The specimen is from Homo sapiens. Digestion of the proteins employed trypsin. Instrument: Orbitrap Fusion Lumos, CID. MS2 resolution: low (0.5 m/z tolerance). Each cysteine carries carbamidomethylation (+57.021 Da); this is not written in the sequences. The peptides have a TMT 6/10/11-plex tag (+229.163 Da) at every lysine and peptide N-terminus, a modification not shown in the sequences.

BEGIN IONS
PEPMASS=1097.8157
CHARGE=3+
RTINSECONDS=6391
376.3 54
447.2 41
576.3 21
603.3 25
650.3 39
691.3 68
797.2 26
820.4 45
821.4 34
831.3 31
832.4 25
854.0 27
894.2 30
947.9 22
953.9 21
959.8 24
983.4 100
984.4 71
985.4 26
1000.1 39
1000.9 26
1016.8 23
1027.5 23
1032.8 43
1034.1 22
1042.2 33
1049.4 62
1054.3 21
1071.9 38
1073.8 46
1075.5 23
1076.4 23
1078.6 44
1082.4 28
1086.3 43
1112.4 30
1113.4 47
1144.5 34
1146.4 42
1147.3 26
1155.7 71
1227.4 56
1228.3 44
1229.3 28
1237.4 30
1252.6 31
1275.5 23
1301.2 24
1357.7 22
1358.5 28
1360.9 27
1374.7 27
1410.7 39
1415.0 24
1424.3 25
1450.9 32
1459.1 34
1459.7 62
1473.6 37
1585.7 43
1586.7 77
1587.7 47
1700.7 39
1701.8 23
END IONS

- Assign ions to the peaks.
  y1 = 376.3 | y2 = 447.2 | y3 = 576.3 | b3 = 603.3 | y4 = 691.3 | y11++ = 797.2 | y5 = 820.4 | y12++ = 854.0 | b13++ = 894.2 | b15-H3PO4++ = 959.8 | y6 = 983.4 | y6 isotope = 984.4 | b15-H2O++ = 1000.1 | y7 = 1112.4 | b8-H3PO4 = 1144.5 | y8 = 1275.5 | b19++ = 1301.2 | b9 = 1357.7 | b20++ = 1358.5 | b22++ = 1459.1 | b11 = 1585.7

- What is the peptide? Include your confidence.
  IFLDLDT(ph)DDDLNSDDYEYEDEAK (0.90)